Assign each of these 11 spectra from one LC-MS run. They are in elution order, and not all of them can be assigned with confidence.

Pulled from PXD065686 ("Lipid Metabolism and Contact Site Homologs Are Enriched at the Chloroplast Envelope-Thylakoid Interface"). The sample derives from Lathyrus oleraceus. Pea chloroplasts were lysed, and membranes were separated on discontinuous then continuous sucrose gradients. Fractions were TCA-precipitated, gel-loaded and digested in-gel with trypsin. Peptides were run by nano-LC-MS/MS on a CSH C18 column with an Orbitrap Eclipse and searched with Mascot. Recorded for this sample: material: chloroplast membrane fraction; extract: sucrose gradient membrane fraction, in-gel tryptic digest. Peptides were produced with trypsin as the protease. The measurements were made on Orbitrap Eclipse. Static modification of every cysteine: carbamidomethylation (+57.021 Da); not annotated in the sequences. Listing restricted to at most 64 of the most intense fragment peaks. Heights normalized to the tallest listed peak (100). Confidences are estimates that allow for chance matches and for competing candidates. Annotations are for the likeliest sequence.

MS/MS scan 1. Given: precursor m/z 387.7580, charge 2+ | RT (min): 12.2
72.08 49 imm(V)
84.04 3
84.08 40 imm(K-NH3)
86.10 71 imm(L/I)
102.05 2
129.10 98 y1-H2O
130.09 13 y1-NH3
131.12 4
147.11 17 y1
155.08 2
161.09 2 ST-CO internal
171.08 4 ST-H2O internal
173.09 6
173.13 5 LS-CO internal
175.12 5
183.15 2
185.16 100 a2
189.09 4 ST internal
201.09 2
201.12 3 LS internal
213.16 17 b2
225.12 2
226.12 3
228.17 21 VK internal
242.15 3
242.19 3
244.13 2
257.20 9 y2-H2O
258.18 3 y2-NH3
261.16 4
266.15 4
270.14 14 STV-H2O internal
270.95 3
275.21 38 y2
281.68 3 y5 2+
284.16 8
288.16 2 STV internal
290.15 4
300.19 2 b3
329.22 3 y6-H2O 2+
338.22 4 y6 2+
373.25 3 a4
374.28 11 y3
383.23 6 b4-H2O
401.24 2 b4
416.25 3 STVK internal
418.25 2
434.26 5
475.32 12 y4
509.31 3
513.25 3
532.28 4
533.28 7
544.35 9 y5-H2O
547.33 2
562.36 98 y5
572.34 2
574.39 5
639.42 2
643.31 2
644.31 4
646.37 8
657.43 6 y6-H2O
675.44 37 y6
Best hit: VLSTVKK
Match probability: 95%
Runners-up: none in contention
Calculated mass: 773.5011 Da
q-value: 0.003
Precursor neutral mass: 773.501 Da
Order not fixed by the main ion series: none

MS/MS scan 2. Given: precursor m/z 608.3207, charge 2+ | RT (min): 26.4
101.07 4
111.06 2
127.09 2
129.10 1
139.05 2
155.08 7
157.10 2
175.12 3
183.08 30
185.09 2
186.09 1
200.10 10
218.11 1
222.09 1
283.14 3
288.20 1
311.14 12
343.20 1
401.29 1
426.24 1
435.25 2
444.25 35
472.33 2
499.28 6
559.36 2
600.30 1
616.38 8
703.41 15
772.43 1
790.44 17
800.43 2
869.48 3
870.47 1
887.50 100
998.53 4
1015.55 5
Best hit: unknown
Precursor neutral mass: 1214.627 Da

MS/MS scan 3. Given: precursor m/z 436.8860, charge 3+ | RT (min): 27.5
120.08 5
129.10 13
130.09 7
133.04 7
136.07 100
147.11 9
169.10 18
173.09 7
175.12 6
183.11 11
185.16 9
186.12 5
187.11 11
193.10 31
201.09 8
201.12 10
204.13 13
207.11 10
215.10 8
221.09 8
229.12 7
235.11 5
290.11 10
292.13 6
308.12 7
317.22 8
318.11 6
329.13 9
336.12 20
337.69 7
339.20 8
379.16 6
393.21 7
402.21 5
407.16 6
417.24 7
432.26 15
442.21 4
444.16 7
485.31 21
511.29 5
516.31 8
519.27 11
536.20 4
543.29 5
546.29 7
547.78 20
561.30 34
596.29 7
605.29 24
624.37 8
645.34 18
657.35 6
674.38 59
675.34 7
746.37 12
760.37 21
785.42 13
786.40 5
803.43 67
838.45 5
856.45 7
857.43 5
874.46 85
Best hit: unidentified
Precursor neutral mass: 1307.636 Da

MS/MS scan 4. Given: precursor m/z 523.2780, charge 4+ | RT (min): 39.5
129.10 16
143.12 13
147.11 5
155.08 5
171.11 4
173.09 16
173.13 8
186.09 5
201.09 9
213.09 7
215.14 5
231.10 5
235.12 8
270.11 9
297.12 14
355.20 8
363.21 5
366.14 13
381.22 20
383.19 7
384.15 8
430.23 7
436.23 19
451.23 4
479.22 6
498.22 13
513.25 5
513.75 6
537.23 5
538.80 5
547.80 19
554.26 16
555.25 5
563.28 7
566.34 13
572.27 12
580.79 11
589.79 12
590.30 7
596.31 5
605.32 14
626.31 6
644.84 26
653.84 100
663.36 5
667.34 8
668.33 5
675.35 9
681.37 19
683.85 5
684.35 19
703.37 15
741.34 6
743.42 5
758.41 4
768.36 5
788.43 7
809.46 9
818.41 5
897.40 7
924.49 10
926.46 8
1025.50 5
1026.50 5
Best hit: unidentified
Precursor neutral mass: 2089.083 Da

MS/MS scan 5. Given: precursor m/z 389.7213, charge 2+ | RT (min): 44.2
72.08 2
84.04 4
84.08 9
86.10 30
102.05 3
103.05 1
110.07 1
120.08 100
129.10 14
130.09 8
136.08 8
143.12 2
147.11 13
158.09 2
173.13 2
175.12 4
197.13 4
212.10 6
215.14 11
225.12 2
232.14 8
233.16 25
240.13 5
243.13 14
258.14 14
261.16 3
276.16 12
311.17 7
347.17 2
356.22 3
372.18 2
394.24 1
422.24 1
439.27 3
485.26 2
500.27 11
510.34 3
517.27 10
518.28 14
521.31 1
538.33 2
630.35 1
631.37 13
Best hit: unidentified
Precursor neutral mass: 777.428 Da

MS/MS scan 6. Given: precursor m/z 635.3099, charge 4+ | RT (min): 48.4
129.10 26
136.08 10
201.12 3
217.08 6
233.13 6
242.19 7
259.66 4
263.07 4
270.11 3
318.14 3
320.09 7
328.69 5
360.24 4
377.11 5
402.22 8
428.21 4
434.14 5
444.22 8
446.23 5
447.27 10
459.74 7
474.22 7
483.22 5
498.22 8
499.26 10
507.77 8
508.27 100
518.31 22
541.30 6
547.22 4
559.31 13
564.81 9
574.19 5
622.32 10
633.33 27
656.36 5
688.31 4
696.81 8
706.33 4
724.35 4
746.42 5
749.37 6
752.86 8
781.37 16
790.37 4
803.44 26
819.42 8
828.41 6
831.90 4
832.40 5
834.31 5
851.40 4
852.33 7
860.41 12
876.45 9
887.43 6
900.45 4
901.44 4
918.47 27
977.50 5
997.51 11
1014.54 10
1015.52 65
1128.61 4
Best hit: no confident match
Precursor neutral mass: 2537.210 Da
Seems to contain ions of: IKTDTPYGTGGGM(+15.99)DLPNGLDASGRK (4+), giving b2 242.19, y3 360.24, y4 447.27, y5 518.31, b5 559.31, y6 633.33, b6 656.36, y7 746.42, y8 803.44, b7 819.42, b8 876.45, b9 977.50, y10 1014.54

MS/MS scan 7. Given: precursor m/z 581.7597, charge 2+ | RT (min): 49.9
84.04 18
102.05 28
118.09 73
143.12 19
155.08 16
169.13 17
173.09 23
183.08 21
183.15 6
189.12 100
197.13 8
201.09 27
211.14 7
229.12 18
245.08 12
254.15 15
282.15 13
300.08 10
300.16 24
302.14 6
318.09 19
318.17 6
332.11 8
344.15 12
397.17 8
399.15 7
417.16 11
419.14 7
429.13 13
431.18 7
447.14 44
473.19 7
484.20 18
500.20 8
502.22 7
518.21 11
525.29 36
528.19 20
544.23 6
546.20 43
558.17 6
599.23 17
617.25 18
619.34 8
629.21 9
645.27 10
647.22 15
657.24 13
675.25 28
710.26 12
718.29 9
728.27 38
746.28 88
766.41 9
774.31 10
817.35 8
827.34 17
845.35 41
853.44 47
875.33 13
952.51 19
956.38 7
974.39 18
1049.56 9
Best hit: no confident match
Precursor neutral mass: 1161.505 Da
Seems to contain ions of: IPVSFSGQVTK (2+), giving b2 211.14, y6 619.34, y7 766.41, y8 853.44, y9 952.51, y10 1049.56

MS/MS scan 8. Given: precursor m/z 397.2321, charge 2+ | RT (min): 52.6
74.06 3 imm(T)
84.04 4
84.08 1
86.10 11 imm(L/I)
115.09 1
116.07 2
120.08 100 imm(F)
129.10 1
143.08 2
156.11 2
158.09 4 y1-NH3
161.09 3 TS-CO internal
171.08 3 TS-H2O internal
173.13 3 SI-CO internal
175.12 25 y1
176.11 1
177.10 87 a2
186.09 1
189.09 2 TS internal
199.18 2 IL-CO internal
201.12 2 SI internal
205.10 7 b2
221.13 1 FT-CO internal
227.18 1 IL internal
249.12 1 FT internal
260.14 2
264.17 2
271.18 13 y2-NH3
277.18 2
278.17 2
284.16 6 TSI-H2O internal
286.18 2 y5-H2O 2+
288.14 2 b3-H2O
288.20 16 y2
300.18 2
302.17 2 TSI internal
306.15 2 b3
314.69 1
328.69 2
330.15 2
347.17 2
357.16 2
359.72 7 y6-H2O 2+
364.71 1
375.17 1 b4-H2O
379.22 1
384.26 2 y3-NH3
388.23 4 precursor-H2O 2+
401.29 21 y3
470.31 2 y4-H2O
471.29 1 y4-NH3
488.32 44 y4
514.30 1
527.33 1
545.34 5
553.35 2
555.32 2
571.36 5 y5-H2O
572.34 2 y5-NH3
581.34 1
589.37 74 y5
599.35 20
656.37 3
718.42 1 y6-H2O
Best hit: GFTSILR
Match probability: 85%
Runners-up: none in contention
Calculated mass: 792.4494 Da
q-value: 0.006
Precursor neutral mass: 792.450 Da
Order not fixed by the main ion series: G1-F2

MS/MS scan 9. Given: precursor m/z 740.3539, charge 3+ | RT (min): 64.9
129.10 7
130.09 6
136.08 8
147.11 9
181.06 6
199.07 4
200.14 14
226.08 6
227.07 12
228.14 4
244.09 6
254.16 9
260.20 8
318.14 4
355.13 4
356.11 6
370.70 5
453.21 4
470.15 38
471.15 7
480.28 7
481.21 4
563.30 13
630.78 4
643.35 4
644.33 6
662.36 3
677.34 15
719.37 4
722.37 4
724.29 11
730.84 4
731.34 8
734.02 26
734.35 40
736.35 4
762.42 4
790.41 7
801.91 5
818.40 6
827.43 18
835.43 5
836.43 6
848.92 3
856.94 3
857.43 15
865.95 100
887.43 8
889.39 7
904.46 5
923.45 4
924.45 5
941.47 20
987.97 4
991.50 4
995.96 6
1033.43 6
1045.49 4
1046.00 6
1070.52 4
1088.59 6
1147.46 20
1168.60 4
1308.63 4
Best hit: no reliable match
Precursor neutral mass: 2218.040 Da

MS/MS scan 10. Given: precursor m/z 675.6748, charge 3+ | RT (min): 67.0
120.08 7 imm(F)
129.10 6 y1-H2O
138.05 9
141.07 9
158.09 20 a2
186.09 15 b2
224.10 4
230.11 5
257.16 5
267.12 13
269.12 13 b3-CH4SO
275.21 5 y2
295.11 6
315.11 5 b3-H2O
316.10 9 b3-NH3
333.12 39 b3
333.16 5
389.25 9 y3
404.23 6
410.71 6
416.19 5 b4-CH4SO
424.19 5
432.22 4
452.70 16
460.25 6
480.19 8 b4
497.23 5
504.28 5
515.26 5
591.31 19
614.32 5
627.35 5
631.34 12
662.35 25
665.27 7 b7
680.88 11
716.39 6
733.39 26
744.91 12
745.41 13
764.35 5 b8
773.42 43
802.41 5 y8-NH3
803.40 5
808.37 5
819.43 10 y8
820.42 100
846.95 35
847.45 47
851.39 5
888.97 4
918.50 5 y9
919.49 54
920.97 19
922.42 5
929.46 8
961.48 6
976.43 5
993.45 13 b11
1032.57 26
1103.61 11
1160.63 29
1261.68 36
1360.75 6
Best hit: NAM(+15.99)FGGAVTGALVSAASNNKK as its M+1 isotope
Match probability: 90%
Runners-up: none in contention
Calculated mass: 2023.0157 Da
Precursor neutral mass: 2024.003 Da (M+1 peak)
Order not fixed by the main ion series: N1-A2, G5-A7, T9-A11, S14-N18

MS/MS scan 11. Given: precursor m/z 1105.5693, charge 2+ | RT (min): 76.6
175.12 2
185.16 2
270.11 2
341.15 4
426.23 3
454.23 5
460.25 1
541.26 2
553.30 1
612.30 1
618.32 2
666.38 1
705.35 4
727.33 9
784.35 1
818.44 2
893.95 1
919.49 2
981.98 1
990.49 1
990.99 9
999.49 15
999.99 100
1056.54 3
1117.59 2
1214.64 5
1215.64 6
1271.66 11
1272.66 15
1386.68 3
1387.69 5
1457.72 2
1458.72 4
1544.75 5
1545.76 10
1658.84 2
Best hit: no reliable match
Precursor neutral mass: 2209.124 Da